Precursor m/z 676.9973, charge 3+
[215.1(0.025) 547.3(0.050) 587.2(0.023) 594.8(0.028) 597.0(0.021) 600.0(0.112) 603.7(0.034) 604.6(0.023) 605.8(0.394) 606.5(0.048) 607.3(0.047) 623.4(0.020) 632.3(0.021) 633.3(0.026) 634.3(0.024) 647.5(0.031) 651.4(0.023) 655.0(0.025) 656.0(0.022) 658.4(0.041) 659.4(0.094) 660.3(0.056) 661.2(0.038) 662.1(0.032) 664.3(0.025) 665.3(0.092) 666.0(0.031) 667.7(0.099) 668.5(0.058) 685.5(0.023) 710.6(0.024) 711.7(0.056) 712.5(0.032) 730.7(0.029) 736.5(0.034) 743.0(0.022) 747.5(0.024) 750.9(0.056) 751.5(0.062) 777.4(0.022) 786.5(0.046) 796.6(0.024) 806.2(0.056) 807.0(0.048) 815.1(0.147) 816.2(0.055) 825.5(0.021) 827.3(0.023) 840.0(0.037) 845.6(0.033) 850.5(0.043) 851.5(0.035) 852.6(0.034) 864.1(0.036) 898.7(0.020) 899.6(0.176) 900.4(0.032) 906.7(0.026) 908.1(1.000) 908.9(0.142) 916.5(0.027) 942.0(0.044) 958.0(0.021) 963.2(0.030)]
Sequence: DVWQMYLDKNEFELAK
P(correct): 0.99
PTMs: none
Chemical formula: C93H137N21O28S
Calculated mass: 2027.9663 Da
Error: +1.9 ppm
Intensity explained: 44%
Bonds covered: 5 of 15
Measured neutral mass: 2027.970 Da
Order not fixed by the main ion series: D1-V2, Q4-L7, D8-K9, E11-K16
Peak identities: 215.1 = b2, 547.3 = y9++, 600.0 = y14-H2O+++ or y14-NH3+++, 605.8 = y14+++, 736.5 = y6, 815.1 = y13++, 850.5 = y7, 908.1 = y14++

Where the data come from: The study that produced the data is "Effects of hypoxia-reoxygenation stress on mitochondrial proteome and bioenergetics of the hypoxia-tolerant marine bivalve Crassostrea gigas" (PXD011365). Sample source (organism): Magallana gigas. Conditions of this sample: material: gill mitochondria; extract: phosphoprotein-enriched mitochondrial proteins. Peptides were produced with trypsin as the protease. Expect fragment mass errors of up to 0.5 m/z.